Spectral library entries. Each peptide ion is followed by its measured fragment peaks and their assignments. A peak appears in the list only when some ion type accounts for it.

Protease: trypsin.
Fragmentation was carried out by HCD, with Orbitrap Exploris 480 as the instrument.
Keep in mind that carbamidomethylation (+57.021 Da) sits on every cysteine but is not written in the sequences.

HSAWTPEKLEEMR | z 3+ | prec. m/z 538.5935
110.071(999) imm H
159.092(170) imm W
175.119(312) y1
225.097(215) b2
306.156(186) y2
516.259(141) y8++
564.240(180) y4
565.247(195) b5-H2O
583.264(116) b5
677.325(402) y5
680.321(254) b6
805.418(182) y6
934.461(116) y7
1031.508(261) y8
Posterior probability: 0.99

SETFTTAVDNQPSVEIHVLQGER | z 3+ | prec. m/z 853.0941
110.070(114) imm H
120.080(319) imm F
175.119(224) y1
185.091(122) internal PS
189.086(197) a2
217.080(425) b2
221.127(207) internal TF-CO
230.078(146) internal DN
249.121(142) internal TF
300.117(312) b3-H2O
318.127(294) b3
447.181(110) b4-H2O
602.324(247) y5
682.367(347) y12++
701.391(154) y6
737.887(135) y13-NH3++
803.418(230) y14++
838.449(336) y7
860.929(145) y15++
910.471(110) y16++
951.532(173) y8
996.502(115) y18++
1080.571(265) y9
1266.658(142) y11
1363.725(999) y12
Posterior probability: 0.99